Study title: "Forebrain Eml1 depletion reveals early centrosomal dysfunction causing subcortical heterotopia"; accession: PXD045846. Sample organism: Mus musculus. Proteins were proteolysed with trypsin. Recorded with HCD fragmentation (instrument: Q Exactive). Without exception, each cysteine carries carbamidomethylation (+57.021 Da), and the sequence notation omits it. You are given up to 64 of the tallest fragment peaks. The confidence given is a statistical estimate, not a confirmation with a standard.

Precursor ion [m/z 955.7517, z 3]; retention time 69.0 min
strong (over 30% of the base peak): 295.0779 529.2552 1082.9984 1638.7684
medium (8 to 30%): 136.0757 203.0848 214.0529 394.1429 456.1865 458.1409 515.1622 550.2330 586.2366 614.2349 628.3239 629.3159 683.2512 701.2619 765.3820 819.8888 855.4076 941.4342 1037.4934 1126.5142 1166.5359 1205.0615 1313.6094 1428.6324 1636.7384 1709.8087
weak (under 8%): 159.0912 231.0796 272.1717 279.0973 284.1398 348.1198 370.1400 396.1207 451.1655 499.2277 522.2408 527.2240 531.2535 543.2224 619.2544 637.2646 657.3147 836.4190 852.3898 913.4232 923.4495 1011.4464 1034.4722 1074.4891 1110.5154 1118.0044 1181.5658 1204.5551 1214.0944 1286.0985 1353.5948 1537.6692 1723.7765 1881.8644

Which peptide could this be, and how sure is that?
M(ox)M(ox)YGVSPWGDAPIDFENSAHVPCPR
Assignment confidence: 0.99

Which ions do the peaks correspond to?
- 272.1717: y2
- 529.2552: y4
- 628.3239: y5
- 765.3820: y6
- 836.4190: y7
- 923.4495: y8
- 1037.4934: y9
- 1166.5359: y10
- 1313.6094: y11
- 1428.6324: y12
- 1638.7684: y14
- 819.8888: y14²⁺
- 1709.8087: y15
- 855.4076: y15²⁺
- 1881.8644: y17
- 941.4342: y17²⁺
- 1034.4722: y18²⁺
- 1082.9984: y19²⁺
- 1126.5142: y20²⁺
- 1204.5551: y22²⁺
- 1286.0985: y23²⁺
- 295.0779: b2
- 458.1409: b3
- 515.1622: b4
- 614.2349: b5
- 701.2619: b6
- 1074.4891: y19-NH3²⁺
- 1118.0044: y20-NH3²⁺
- 231.0796: b2-CH4SO
- 394.1429: b3-CH4SO
- 451.1655: b4-CH4SO
- 550.2330: b5-CH4SO
- 637.2646: b6-CH4SO
- 683.2512: b6-H2O
- 586.2366: a5
- 284.1398: internal-PW
- 456.1865: internal-PWGD
- 527.2240: internal-PWGDA
- 136.0757: Y immonium
- 159.0912: W immonium
- 1205.0615: y22²⁺ 13C

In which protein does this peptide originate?
Acetyl-CoA carboxylase 1 (Acaca, Q5SWU9), residues 477 to 501.

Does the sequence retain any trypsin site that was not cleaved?
No missed sites.

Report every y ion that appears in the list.
y2, y4, y5, y6, y7, y8, y9, y10, y11, y12, y14, y15, y17, y18, y19, y20, y22 and y23.